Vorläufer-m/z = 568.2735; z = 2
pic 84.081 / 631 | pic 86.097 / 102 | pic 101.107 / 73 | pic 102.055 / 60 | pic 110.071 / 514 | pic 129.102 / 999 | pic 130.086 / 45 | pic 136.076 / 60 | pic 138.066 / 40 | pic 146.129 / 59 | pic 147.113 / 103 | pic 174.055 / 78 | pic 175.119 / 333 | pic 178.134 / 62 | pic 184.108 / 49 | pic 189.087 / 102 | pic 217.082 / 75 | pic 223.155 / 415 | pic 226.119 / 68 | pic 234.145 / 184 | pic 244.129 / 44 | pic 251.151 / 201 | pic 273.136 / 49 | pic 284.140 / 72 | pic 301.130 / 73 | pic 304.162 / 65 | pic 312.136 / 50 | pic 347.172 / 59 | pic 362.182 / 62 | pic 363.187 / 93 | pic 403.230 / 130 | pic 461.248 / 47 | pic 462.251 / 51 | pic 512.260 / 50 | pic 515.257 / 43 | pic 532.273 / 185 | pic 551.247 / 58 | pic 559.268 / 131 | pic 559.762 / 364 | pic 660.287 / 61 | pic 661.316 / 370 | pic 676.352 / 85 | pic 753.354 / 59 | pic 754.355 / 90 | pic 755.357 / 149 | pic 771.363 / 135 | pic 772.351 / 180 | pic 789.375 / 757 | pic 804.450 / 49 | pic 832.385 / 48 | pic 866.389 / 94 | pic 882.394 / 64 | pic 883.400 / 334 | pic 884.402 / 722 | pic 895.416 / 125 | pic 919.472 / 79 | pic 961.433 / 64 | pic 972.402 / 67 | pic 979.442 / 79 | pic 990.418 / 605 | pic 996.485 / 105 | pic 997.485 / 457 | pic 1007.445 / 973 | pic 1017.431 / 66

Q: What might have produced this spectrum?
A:
* KSEN[Deamidated]PKM[Oxidation]ER [0.98]

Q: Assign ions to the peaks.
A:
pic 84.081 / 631 K-NH3 immonium | pic 86.097 / 102 n/a | pic 101.107 / 73 a1 | pic 102.055 / 60 E immonium | pic 110.071 / 514 n/a | pic 129.102 / 999 n/a | pic 130.086 / 45 n/a | pic 136.076 / 60 n/a | pic 138.066 / 40 n/a | pic 146.129 / 59 n/a | pic 147.113 / 103 n/a | pic 174.055 / 78 n/a | pic 175.119 / 333 y1 | pic 178.134 / 62 n/a | pic 184.108 / 49 n/a | pic 189.087 / 102 n/a | pic 217.082 / 75 n/a | pic 223.155 / 415 n/a | pic 226.119 / 68 n/a | pic 234.145 / 184 n/a | pic 244.129 / 44 n/a | pic 251.151 / 201 n/a | pic 273.136 / 49 n/a | pic 284.140 / 72 n/a | pic 301.130 / 73 n/a | pic 304.162 / 65 y2 | pic 312.136 / 50 n/a | pic 347.172 / 59 n/a | pic 362.182 / 62 n/a | pic 363.187 / 93 n/a | pic 403.230 / 130 n/a | pic 461.248 / 47 n/a | pic 462.251 / 51 n/a | pic 512.260 / 50 n/a | pic 515.257 / 43 n/a | pic 532.273 / 185 n/a | pic 551.247 / 58 n/a | pic 559.268 / 131 precursor-H2O++ | pic 559.762 / 364 precursor-NH3++ | pic 660.287 / 61 n/a | pic 661.316 / 370 n/a | pic 676.352 / 85 y5 | pic 753.354 / 59 n/a | pic 754.355 / 90 n/a | pic 755.357 / 149 n/a | pic 771.363 / 135 n/a | pic 772.351 / 180 n/a | pic 789.375 / 757 n/a | pic 804.450 / 49 n/a | pic 832.385 / 48 b7 | pic 866.389 / 94 n/a | pic 882.394 / 64 n/a | pic 883.400 / 334 n/a | pic 884.402 / 722 n/a | pic 895.416 / 125 n/a | pic 919.472 / 79 n/a | pic 961.433 / 64 b8 | pic 972.402 / 67 n/a | pic 979.442 / 79 n/a | pic 990.418 / 605 y8-NH3 | pic 996.485 / 105 n/a | pic 997.485 / 457 n/a | pic 1007.445 / 973 y8 | pic 1017.431 / 66 n/a

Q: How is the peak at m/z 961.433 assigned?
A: Ion b8 is the peak at m/z 961.433: the first 8 residues (KSENPKME), charge 1+.

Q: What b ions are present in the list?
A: b7 and b8.